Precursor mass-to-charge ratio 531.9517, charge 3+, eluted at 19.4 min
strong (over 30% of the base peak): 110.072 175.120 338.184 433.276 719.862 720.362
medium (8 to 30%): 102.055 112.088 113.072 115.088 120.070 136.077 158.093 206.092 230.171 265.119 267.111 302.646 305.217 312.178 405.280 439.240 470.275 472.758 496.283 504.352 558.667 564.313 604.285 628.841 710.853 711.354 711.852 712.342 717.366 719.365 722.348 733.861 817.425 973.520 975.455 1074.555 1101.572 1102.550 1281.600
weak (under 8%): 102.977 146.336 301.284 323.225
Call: (tmtpro)-ASREEIHEYR
How sure: confident
Mods: a TMTpro tag on the N-terminus
Theoretical neutral mass: 1592.8232 Da
Backbone bonds with an ion: 6 of 9
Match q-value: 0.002
Protein: Alpha-internexin (Ina, P46660)
Position in protein: 307-316
Precursor neutral mass: 1592.833 Da
Assigned peaks: y1+ +R (175.120), y2+ +Y (338.184), y4+ +HE (604.285), y4++ (302.646), y5+ +I (717.366), y7+ +EE (975.455), b5++ (439.240), b7++ +IH (564.313), y1-NH3+ (158.093), b6-NH3+ (973.520), immonium E (102.055), immonium H (110.072), immonium R-NH3 (112.088), immonium Y (136.077), cleaved tag (305.217)

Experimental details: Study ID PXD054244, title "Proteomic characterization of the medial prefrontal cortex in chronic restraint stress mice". Species sampled: Mus musculus. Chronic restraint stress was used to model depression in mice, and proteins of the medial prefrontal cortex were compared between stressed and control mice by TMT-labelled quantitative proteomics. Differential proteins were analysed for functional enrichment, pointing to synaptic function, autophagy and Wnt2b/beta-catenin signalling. Sample conditions: material: medial prefrontal cortex. enzyme=trypsin. Acquisition instrument: Orbitrap Fusion Lumos.